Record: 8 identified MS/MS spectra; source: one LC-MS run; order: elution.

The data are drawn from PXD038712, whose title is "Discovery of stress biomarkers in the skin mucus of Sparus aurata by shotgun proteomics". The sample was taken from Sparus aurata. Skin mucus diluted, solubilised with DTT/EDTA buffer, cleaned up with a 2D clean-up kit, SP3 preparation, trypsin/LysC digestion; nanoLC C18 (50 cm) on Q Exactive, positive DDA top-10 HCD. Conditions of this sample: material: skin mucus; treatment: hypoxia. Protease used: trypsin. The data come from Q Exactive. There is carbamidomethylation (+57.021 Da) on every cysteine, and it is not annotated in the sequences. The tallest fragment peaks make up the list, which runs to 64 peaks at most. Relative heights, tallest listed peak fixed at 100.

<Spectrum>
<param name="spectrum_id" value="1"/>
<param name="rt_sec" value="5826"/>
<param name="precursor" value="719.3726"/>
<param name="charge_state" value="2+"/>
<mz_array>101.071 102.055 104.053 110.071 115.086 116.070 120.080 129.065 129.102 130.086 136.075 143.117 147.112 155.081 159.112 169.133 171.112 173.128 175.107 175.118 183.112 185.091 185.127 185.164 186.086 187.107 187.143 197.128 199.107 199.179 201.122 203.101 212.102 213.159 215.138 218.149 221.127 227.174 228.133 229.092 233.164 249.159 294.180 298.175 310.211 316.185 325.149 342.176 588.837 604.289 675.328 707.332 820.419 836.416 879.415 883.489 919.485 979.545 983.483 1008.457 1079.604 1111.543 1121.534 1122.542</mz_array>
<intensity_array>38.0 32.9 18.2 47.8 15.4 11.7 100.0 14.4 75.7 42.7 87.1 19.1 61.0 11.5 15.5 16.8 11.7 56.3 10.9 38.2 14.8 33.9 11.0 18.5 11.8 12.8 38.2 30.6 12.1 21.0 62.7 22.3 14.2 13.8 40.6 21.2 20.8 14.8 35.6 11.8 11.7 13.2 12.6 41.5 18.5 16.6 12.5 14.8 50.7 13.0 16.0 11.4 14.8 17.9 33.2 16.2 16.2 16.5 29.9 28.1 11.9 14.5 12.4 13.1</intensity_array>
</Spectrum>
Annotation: imm(M) 104.053, y1-18 129.102, y1-17 130.086, imm(Y) 136.075, y1 147.112, y2-17 201.122, y2 218.149, b2 228.133, internal NGG 229.092, b4-17 325.149, b4 342.176, y6 707.332, y7 820.419, y8-64 919.485, y8 983.483
Call: INGGIYLM(+15.99)IDNAK, probability 0.95
Formula: C63H104N16O20S
Calculated mass: 1436.7334 Da
Matched intensity: 31%
Source protein: Keratin, type I cytoskeletal 13-like (LOC115575999, A0A671WEC4)
Taxon: Sparus aurata
Measured neutral mass: 1436.731 Da
Residues whose order the peaks leave open: I1-N2, M8-N11
Further peaks fit a co-eluting peptide: TTLLEGFAGAEEAK/2 at m/z 718.87, with b2 203.101, b3 316.185, y6 604.289, y7 675.328, y9 879.415, y10 1008.457

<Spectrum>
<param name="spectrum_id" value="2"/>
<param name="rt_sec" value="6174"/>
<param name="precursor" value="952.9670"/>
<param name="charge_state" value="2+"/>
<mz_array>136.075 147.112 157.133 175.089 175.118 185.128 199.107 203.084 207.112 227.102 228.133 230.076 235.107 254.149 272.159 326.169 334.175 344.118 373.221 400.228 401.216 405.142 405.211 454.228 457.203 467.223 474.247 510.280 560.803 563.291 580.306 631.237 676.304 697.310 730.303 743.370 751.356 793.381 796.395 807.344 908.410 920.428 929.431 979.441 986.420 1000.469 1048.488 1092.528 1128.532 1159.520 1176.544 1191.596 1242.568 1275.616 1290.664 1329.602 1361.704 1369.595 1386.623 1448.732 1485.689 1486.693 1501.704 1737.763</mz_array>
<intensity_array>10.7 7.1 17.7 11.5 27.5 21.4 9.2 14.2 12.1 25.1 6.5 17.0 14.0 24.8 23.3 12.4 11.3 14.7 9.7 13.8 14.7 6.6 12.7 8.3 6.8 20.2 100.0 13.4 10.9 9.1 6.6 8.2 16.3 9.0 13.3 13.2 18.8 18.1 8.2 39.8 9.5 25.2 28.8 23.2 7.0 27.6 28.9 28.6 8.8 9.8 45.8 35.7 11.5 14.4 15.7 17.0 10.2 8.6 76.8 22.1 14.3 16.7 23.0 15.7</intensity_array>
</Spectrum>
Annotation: imm(Y) 136.075, y1 175.118, b2 230.076, internal LSA-18 254.149, internal LSA 272.159, b3 344.118, y3 400.228, b4 457.203, y4 563.291, b7-17 697.310, y6 793.381, y7 908.410, y8 979.441, y9 1092.528, y10 1191.596, y11 1290.664, y12 1361.704, y13 1448.732
Call: NDNLSAVVIADTEYPQR, probability 0.99
Formula: C81H129N23O30
Calculated mass: 1903.9276 Da
Matched intensity: 27%
Source protein: YKT6 v-SNARE homolog (S. cerevisiae) (YKT6, A0A671Y4I5)
Taxon: Sparus aurata
Measured neutral mass: 1903.919 Da
Residues whose order the peaks leave open: N1-D2, T12-E13, P15-Q16
Further peaks fit a co-eluting peptide: AMSDPEVQQIMSDPAMR/2 at m/z 953.42, with b2 203.084, b4 405.142, y4 474.247, b6 631.237, y6 676.304, b7 730.303, y7 807.344, y8 920.428, b9 986.420, y9 1048.488, y10 1176.544, y11 1275.616, y13 1501.704

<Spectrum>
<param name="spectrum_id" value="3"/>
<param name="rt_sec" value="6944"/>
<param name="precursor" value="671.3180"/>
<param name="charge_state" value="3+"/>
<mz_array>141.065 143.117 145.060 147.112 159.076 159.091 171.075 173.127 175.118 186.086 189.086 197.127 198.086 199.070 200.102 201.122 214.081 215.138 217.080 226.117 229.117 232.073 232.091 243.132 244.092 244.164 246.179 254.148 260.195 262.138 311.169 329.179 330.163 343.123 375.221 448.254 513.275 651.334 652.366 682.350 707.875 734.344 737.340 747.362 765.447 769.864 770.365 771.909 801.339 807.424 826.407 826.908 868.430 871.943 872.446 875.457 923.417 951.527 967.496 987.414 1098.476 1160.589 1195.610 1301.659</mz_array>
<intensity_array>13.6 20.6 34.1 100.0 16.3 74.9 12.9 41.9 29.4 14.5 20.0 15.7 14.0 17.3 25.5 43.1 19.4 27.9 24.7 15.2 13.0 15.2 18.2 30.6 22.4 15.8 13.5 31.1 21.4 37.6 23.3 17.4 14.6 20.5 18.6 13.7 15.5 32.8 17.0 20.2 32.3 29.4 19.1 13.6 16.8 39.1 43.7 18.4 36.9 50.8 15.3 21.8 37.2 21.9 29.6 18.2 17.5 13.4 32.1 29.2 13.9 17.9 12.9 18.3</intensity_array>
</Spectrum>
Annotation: b2 145.060, y1 147.112, imm(W) 159.091, b3-18 214.081, b3 232.091, y2 260.195, internal SEL 330.163, b4-18 343.123, y12^2 734.344, y6 747.362, y13^2 769.864, y13^2 isotope 770.365, y14^2 826.407, y14^2 isotope 826.908, y7 875.457, y10 1160.589
Call: SGSELACFDAVKDDAWLK, probability 0.99
Formula: C88H134N22O30S
Calculated mass: 2010.9357 Da
Matched intensity: 32%
Source protein: Malate dehydrogenase (MDH1, A0A671TZV7)
Taxon: Sparus aurata
Measured neutral mass: 2010.932 Da
Residues whose order the peaks leave open: S1-G2, C7-F8, D9-V11, D13-W16

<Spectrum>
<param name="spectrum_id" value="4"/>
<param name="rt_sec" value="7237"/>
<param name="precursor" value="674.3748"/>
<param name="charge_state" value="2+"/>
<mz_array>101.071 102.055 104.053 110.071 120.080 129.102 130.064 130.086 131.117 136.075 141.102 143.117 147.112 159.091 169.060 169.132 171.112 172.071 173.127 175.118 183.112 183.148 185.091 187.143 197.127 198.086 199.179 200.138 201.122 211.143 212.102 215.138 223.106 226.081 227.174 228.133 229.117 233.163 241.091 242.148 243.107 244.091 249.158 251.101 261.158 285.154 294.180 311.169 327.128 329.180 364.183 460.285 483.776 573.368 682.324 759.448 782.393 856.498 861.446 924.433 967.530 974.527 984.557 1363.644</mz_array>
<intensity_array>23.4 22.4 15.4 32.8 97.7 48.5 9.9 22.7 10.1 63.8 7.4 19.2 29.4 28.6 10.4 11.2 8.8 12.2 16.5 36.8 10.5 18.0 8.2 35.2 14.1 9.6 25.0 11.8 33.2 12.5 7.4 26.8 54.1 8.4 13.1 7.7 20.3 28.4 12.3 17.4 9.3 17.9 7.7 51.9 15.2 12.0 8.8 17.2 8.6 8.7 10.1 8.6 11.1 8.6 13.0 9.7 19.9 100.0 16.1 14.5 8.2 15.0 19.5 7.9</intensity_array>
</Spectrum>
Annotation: imm(Q) 101.071, imm(Y) 136.075, imm(W) 159.091, y1 175.118, a2 223.106, b2 251.101, b3 364.183, y4 460.285, y8-18^2 483.776, y5 573.368, y6 759.448, y7 856.498, y8-17 967.530, y8 984.557
Call: SYIQPWLVVSR, probability 0.99
Formula: C64H98N16O16
Calculated mass: 1346.7347 Da
Matched intensity: 33%
Source protein: Dedicator of cytokinesis 8 (DOCK8, A0A671TUV6)
Taxon: Sparus aurata
Measured neutral mass: 1346.735 Da
Residues whose order the peaks leave open: S1-Y2, V8-S10

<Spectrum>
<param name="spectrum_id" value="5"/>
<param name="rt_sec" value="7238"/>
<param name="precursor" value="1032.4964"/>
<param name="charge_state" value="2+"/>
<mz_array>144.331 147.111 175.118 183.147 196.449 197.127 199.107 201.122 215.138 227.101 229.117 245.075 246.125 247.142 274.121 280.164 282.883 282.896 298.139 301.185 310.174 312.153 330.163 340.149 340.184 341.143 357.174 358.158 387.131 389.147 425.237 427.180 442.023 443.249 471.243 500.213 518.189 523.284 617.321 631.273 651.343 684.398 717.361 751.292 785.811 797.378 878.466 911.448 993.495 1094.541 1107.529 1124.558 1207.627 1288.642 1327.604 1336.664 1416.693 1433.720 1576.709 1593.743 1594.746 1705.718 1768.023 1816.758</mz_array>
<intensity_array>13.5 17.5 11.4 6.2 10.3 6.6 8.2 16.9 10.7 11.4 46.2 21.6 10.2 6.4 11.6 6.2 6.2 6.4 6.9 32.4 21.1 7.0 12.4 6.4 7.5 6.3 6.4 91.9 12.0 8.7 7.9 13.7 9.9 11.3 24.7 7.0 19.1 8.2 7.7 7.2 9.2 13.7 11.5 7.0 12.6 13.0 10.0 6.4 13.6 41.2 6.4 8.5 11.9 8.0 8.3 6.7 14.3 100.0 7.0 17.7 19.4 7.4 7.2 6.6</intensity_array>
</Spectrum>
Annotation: y1 147.111, internal IT-18 197.127, internal PE-28 199.107, a2 201.122, internal IT 215.138, internal PE 227.101, b2 229.117, internal DE 245.075, internal IC-28 246.125, internal IC 274.121, y2 310.174, a3 330.163, b3-18 340.149, internal PEI 340.184, b3 358.158, internal CPE 387.131, a4 443.249, b4 471.243, internal EICP 500.213, internal DEIC 518.189, y4 523.284, b5 631.273, y5 651.343, y12^2 717.361, y13^2 797.378, y7 878.466, y8 993.495, y9 1094.541, y10 1207.627, y11 1336.664, y12-17 1416.693, y12 1433.720, y13-17 1576.709, y13 1593.743, y13 isotope 1594.746
Call: IDEICPEITDNLQNVYK, probability 0.99
Formula: C89H142N22O32S
Calculated mass: 2062.9881 Da
Matched intensity: 71%
Measured neutral mass: 2062.978 Da
Residues whose order the peaks leave open: I1-D2, N11-L12, N14-V15

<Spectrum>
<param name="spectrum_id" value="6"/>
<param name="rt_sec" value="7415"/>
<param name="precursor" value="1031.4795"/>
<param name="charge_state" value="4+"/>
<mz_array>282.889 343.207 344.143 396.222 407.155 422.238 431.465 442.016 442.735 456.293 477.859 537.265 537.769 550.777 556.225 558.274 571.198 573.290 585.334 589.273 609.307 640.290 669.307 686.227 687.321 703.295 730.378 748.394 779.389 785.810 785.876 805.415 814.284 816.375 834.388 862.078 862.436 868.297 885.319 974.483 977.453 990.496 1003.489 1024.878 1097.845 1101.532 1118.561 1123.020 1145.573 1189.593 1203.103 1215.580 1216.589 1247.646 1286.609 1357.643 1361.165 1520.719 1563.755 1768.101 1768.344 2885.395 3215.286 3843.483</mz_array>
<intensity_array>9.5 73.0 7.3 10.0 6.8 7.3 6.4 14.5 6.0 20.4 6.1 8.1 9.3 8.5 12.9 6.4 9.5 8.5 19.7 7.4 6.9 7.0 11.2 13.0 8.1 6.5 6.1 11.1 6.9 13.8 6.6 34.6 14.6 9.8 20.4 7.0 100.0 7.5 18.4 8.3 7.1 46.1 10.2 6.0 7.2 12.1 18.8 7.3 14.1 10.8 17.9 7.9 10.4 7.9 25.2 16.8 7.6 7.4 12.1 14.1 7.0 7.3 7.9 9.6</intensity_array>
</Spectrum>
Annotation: y3 343.207, internal LDD 344.143, internal PGIQ 396.222, internal GGYE 407.155, y4 456.293, y10-18^2 550.777, b5-18 556.225, internal PDDQD 571.198, y5 585.334, y19^3 609.307, b6-18 669.307, internal PDDQDD 686.227, b6 687.321, y6-18 730.378, y6 748.394, y7 805.415, b7-18 816.375, b7 834.388, y8 862.436, y9 990.496, y10-17 1101.532, y10 1118.561, y24-18^2 1145.573, y11 1189.593, y25^2 1203.103
Call: ETLDDLFPDDQDDQAPGIQPSHGSAAAAAAQQGGYEIPAR, probability 0.90
Formula: C175H264N50O66
Calculated mass: 4121.8839 Da
Matched intensity: 58%
Source protein: Kinesin light chain (KLC1, A0A671XJ32)
Taxon: Sparus aurata
Measured neutral mass: 4121.889 Da
Residues whose order the peaks leave open: E1-L6, P8-A15, P16-S21, H22-A29, P38-R40

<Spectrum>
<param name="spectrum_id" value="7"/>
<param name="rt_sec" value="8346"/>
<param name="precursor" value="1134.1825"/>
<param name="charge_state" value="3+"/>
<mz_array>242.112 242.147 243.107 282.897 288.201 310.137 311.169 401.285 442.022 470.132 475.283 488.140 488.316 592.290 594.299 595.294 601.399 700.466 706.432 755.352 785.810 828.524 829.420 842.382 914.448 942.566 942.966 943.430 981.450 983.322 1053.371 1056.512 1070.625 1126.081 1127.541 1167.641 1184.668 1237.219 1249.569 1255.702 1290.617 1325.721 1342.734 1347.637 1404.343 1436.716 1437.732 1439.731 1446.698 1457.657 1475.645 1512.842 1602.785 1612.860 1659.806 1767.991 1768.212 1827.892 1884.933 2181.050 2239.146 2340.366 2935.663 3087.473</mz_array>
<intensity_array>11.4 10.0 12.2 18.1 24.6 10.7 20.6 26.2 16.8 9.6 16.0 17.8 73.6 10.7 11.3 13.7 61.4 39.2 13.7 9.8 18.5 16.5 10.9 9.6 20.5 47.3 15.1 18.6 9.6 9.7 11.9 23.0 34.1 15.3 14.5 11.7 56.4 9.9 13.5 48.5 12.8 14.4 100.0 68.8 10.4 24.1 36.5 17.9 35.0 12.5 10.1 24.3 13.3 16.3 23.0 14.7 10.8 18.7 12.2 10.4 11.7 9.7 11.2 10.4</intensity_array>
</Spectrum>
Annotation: internal NQ 243.107, y2 288.201, y3 401.285, b5-17 488.140, y4 488.316, y5 601.399, y6 700.466, y7 828.524, y8 942.566, b10-17 983.322, b11-18 1053.371, y9 1070.625, y10-17 1167.641, y10 1184.668, y11 1255.702, y12 1342.734, y14 1512.842
Call: SGMDNMGGSYAGANDMTNNGLSANQNQVLSLIR, probability 0.90
Formula: C136H222N44O52S3
Calculated mass: 3399.5242 Da
Matched intensity: 45%
Source protein: Replication factor A protein 2 (RPA2, A0A671WS11)
Taxon: Sparus aurata
Measured neutral mass: 3399.526 Da
Residues whose order the peaks leave open: S1-N19, G20-L21, I32-R33

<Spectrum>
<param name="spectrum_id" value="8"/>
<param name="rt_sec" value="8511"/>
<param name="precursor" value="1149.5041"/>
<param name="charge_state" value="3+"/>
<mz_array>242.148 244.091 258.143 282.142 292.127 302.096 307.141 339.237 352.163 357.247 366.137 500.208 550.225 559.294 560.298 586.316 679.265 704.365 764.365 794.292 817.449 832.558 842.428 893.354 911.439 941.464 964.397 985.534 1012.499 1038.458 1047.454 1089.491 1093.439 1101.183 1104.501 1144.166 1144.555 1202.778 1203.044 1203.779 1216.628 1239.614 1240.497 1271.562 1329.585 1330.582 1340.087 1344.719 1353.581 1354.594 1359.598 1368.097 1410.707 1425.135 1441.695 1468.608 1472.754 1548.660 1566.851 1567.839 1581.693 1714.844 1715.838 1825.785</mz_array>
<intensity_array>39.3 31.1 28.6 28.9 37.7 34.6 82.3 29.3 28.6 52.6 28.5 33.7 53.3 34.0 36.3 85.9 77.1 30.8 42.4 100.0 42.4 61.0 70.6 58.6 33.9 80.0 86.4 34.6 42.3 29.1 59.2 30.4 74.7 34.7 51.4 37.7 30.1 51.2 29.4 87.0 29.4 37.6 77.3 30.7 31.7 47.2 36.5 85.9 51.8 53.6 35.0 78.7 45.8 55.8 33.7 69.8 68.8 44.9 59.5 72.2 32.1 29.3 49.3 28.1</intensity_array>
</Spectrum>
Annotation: internal GFS 292.127, y2 307.141, b3 352.163, y4 550.225, y5 679.265, y6 794.292, y7 893.354, y8 964.397, b19-18^2 1038.458, b19^2 1047.454, y9 1093.439, y20^2 1203.044, y10 1240.497, y23-18^2 1330.582, y11 1353.581, y11 isotope 1354.594, y24-17^2 1359.598, y24^2 1368.097, y12 1468.608, y13 1581.693
Call: FGFSCLGGTDSVKHENEIDLFEAVDENECK, probability 0.90
Formula: C147H220N38O54S2
Calculated mass: 3445.5079 Da
Matched intensity: 37%
Source protein: Prostaglandin E synthase 3 (ptges3b, A0A671VPR1)
Taxon: Sparus aurata
Measured neutral mass: 3445.490 Da
Residues whose order the peaks leave open: F1-F3, S4-L6, G7-D10, S11-E17, N27-E28, C29-K30